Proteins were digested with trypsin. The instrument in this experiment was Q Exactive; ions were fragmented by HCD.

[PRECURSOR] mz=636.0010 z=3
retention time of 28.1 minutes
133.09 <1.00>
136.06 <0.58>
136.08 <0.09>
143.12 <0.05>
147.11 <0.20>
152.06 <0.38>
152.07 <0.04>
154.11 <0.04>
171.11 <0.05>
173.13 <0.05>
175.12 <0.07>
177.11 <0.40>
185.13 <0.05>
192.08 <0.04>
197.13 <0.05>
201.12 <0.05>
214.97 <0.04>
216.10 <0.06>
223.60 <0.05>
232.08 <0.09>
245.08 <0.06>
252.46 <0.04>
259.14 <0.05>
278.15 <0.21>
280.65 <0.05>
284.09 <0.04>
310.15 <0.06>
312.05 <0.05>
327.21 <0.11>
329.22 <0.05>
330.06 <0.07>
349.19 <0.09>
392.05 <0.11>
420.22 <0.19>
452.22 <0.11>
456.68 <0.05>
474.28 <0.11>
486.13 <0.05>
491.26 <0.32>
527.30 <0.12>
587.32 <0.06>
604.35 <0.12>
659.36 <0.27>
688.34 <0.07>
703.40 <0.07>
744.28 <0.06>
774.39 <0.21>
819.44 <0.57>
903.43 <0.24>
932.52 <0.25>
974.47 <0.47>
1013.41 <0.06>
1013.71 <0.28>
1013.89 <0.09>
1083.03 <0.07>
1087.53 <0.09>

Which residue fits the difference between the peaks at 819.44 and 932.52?
The spacing comes out at 113.08. That corresponds to leucine or isoleucine (L/I), residue mass 113.08.

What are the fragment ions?
147.11 = y1, 278.15 = y2, 349.19 = y3, 420.22 = y4, 491.26 = y5, 604.35 = y6, 819.44 = y8, 932.52 = y9, 688.34 = y13++, 327.21 = b3, 474.28 = b4, 659.36 = b6, 774.39 = b7, 903.43 = b8, 452.22 = b8++, 974.47 = b9, 587.32 = y6-NH3, 143.12 = internal AV-CO, 171.11 = internal AV, 173.13 = internal LS-CO, 185.13 = internal AL, 201.12 = internal LS, 216.10 = internal SQ, 245.08 = internal DE

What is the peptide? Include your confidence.
RAVFGQDEALSQLAAAMK
Assignment confidence: high
Also possible: none in contention

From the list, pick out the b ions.
b3, b4, b6, b7, b8 and b9.

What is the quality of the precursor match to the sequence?
The theoretical value, m/z 635.9999, yields a relative error of +1.8 ppm.

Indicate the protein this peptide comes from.
ATP-dependent clp protease ATP-binding subunit ClpA (clpA, A0A0H3C9D6), residues 470 to 487.